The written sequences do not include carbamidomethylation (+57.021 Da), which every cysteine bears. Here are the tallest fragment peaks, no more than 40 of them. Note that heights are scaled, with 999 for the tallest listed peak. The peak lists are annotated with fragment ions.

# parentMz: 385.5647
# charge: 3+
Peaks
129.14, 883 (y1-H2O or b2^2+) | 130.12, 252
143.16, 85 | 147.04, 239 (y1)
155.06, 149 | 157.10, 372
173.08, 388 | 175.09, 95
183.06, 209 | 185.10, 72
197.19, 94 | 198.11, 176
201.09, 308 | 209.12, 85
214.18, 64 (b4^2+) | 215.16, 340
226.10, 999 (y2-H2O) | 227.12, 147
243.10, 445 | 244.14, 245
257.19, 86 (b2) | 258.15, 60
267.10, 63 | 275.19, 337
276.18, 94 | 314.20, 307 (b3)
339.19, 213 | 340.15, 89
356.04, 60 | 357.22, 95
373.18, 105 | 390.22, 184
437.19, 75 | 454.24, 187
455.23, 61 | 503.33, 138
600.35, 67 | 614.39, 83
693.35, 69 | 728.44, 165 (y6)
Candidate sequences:
1) KQGIIKQDPK, probability 40%
2) QLLTPSTGIPK, probability 15%
3) something unlisted, probability 45%
Neutral mass: 1153.672 Da

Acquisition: Sample source (organism): Rattus norvegicus. Digest: trypsin. Note that the instrument was Orbitrap Fusion. Fragments were measured at unit resolution, so match them within 0.5 m/z.